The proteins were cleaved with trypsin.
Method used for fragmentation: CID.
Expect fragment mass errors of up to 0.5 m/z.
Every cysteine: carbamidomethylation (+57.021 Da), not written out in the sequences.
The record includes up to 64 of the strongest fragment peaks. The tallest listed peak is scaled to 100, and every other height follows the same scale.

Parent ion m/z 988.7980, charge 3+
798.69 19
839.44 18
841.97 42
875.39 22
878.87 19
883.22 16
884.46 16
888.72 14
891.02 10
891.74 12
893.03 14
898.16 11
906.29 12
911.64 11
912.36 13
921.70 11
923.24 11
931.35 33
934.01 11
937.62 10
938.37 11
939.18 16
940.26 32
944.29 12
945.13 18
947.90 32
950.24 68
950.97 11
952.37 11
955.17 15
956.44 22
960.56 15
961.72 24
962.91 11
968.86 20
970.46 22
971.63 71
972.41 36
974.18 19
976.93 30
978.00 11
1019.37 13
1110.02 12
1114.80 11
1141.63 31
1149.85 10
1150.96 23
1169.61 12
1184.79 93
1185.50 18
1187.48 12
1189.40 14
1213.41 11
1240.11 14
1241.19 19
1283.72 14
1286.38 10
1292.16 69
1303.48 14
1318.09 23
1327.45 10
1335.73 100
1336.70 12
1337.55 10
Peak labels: 841.97: y14++, 955.17: y16++, 1184.79: y20++, 1292.16: y22++, 1335.73: y23++, 1169.61: b10
Leading candidate: FFSSQSNEELISLDEYVESMKPEQK
Chance of being right: 0.90
Formula: C130H198N30O47S; Precursor error: -0.8 ppm; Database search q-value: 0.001; Measured neutral mass: 2963.372 Da; Order taken from the database: S4-Q5, S6-E9, S12-K25